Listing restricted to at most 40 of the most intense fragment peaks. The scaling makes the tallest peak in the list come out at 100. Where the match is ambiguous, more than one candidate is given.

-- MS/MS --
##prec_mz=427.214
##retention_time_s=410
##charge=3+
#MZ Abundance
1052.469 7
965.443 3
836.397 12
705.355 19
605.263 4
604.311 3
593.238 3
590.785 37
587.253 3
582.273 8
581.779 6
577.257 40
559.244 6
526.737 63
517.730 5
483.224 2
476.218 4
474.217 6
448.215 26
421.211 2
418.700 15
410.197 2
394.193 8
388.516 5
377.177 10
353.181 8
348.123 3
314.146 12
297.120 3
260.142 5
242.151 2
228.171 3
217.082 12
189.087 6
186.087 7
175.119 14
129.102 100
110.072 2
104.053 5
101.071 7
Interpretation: VKSEMKEASDR
Confidence in the match: 90%
Formula: C51H90N16O20S | Monoisotopic mass: 1278.6238 Da | Neutral mass: 1278.620 Da | Order taken from the database: S9-D10
Matched peaks: 175.12 -> y1; 377.18 -> y3; 448.22 -> y4; 577.26 -> y5; 705.36 -> y6; 353.18 -> y6++; 836.40 -> y7; 418.70 -> y7++; 965.44 -> y8; 483.22 -> y8++; 1052.47 -> y9; 526.74 -> y9++; 590.79 -> y10++; 394.19 -> y10+++; 228.17 -> b2; 559.24 -> y5-H2O; 474.22 -> y8-H2O++; 517.73 -> y9-H2O++; 581.78 -> y10-H2O++; 582.27 -> y10-NH3++; 421.21 -> parent-H2O+++; 189.09 -> int. SE-CO; 217.08 -> int. SE; 260.14 -> int. MK; 348.12 -> int. SEM; 476.22 -> int. KSEM; 104.05 -> imm M

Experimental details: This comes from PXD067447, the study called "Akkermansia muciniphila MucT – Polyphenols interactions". The specimen is from Akkermansia muciniphila ATCC BAA-835. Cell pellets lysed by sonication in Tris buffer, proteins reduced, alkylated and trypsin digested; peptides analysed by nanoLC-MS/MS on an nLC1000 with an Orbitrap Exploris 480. The proteins underwent trypsin digestion. Which instrument and fragmentation? Orbitrap Exploris 480 and HCD.